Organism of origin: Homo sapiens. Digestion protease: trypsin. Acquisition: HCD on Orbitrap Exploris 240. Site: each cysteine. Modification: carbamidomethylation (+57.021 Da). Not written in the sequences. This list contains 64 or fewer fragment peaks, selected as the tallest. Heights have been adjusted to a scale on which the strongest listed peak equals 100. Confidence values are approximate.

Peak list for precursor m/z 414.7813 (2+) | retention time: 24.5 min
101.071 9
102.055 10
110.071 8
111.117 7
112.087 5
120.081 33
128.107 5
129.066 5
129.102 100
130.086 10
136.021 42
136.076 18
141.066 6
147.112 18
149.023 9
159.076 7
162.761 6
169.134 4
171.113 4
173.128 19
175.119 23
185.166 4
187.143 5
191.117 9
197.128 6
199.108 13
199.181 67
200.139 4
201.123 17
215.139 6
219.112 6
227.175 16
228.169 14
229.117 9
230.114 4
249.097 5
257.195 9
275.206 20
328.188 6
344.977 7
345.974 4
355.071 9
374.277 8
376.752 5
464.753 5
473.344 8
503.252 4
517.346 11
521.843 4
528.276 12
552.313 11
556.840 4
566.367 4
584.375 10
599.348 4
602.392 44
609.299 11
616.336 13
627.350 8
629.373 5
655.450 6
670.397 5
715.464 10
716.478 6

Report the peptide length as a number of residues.
7 residues long.

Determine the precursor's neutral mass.
Neutral mass: 827.548 Da; formula: (m/z − 1.00728) × 2.

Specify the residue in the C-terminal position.
Residue: lysine (K).

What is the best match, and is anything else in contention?
1) LIEVVKK, 99%

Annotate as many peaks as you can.
y1 at 147.112 | y2 at 275.206 | y3 at 374.277 | y4 at 473.344 | y5 at 602.392 | y6 at 715.464 | b2 at 227.175 | y1-H2O at 129.102 | y1-NH3 at 130.086 | y2-H2O at 257.195 | y5-H2O at 584.375 | a2 at 199.181 | EVV internal at 328.188 | E immonium at 102.055

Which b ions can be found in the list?
b2.

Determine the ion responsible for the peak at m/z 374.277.
For m/z 374.277, the assignment is y3: the last 3 residues (VKK), charge 1+.

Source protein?
DNA topoisomerase 2-beta (TOP2B, Q02880), residues 358 to 364.